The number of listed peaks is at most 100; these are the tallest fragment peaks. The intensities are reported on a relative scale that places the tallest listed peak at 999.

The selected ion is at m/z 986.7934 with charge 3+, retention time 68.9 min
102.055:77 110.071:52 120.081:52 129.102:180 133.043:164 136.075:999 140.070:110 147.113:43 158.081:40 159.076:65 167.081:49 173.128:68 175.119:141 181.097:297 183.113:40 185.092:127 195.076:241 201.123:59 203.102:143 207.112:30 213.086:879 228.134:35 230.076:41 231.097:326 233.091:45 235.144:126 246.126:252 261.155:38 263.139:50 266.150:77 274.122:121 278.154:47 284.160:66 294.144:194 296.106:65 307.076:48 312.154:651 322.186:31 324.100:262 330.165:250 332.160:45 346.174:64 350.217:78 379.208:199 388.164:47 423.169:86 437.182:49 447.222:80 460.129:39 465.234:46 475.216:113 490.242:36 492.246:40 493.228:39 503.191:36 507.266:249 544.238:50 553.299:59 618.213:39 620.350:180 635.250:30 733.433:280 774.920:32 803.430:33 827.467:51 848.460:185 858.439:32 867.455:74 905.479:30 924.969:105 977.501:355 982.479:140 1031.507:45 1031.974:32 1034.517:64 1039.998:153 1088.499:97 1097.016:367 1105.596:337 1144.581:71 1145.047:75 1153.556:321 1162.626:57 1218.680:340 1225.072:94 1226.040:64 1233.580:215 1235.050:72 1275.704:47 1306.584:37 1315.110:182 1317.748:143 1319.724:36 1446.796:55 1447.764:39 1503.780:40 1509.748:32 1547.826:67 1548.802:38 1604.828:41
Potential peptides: {"ETVYC[+57.0215]LNDDDE[+57.0215]TEVLKEDIIQGFR": "80%", "ETVYC[+57.0215]LNDDD[+57.0215]ETEVLKEDIIQGFR": "10%", "none of these": "10%"}
The peaks do not settle the modification site.
Protein match: X-ray repair cross-complementing protein 5 (XRCC5, P13010); Residues: 292-315; Species: Homo sapiens
Ion assignments (top candidate): 102.06 -> a1; 120.08 -> F immonium; 133.04 -> C(cam) immonium; 136.08 -> Y immonium; 173.13 -> internal TV-CO; 175.12 -> y1; 183.11 -> internal TV-H2O; 201.12 -> internal TV; 203.10 -> a2; 213.09 -> b2-H2O; 228.13 -> internal LN; 230.08 -> internal ND; 231.10 -> b2; 235.14 -> internal VY-CO; 246.13 -> internal C[+57.0215]L-CO; 263.14 -> internal VY; 274.12 -> internal C[+57.0215]L; 296.11 -> internal YC[+57.0215]-CO; 312.15 -> b3-H2O; 322.19 -> y2; 324.10 -> internal YC[+57.0215]; 330.17 -> b3; 379.21 -> y3; 388.16 -> internal C[+57.0215]LN; 423.17 -> internal VYC[+57.0215]; 437.18 -> internal YC[+57.0215]L; 460.13 -> internal NDDD; 465.23 -> a4; 475.22 -> b4-H2O; 490.24 -> y4-NH3; 493.23 -> b4; 503.19 -> internal C[+57.0215]LND; 507.27 -> y4; 553.30 -> y9++; 620.35 -> y5; 635.25 -> b5-H2O; 733.43 -> y6; 848.46 -> y7; 867.46 -> y14++; 924.97 -> y15++; 977.50 -> y8; 982.48 -> y16++; 1040.00 -> y17++; 1088.50 -> y18-NH3++; 1097.02 -> y18++; 1105.60 -> y9; 1145.05 -> y19-NH3++; 1153.56 -> y19++; 1218.68 -> y10; 1233.58 -> y20++; 1306.58 -> y21-NH3++; 1315.11 -> y21++; 1317.75 -> y11; 1446.80 -> y12; 1547.83 -> y13

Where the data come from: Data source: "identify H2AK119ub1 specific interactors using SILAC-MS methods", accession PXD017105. The sample analysed here came from Homo sapiens. The sample: strain: HEK293T; material: nuclear extract pull-down; extract: mononucleosome pull-down, in-gel digest; bait: H2AK119ub1 mononucleosome and unmodified H2A mononucleosome mixed. Protein digestion was performed with trypsin. Acquired on Q Exactive with HCD.